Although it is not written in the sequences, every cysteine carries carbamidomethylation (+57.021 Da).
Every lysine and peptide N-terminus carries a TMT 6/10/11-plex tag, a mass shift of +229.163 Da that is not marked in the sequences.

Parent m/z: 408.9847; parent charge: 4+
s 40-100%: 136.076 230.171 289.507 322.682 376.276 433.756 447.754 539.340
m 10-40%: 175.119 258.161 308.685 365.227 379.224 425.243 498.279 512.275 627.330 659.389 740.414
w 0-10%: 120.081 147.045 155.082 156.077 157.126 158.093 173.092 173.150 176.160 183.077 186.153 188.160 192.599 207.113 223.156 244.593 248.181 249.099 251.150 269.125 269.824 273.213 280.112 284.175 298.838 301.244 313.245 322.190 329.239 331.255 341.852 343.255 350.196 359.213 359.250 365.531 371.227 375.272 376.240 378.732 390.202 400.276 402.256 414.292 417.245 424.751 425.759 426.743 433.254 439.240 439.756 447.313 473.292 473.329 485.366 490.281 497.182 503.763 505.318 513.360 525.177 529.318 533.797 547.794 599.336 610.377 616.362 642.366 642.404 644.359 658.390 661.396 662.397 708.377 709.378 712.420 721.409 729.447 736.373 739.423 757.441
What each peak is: {"376.276": "y1 +K", "539.340": "y2 +Y", "610.377": "y3 +A", "739.423": "y4 +E", "359.213": "b1 +E", "258.161": "b2(2+) +R", "644.359": "b3 +E", "322.682": "b3(2+)", "757.441": "b4 +L", "379.224": "b4(2+)", "447.754": "b5(2+) +H", "298.838": "b5(3+)", "512.275": "b6(2+) +E", "341.852": "b6(3+)", "547.794": "b7(2+) +A", "365.531": "b7(3+)", "359.250": "y1-17", "721.409": "y4-18", "627.330": "b3-17", "740.414": "b4-17", "439.240": "b5-17(2+)", "503.763": "b6-17(2+)", "616.362": "a3", "729.447": "a4", "223.156": "int(LH-28)", "251.150": "int(LH)", "136.076": "immonium Y", "230.171": "intact tag"}
Top candidate: ERELHEAYK (0.99)
Calculated monoisotopic mass: 1631.9037 Da
Precursor error: +3.7 ppm
Share of listed intensity explained: 50%
Cleavages seen: 8 of 8
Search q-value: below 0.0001
Protein: LIM and calponin homology domains-containing protein 1 (Limch1, Q3UH68)
Location: 423-431
Precursor neutral mass: 1631.910 Da
Order not fixed by the main ion series: none

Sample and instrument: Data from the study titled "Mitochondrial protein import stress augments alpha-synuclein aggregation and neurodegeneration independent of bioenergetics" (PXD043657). This sample is of Mus musculus origin. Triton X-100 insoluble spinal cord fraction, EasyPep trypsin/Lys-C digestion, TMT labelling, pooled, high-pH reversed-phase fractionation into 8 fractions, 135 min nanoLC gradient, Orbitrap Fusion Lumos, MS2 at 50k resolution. The sample: material: spinal cord, Triton X-100 insoluble fraction; extract: 0.5% Triton X-100 insoluble fraction. Proteolysis was carried out with trypsin. What were the spectra measured on? Orbitrap Fusion Lumos.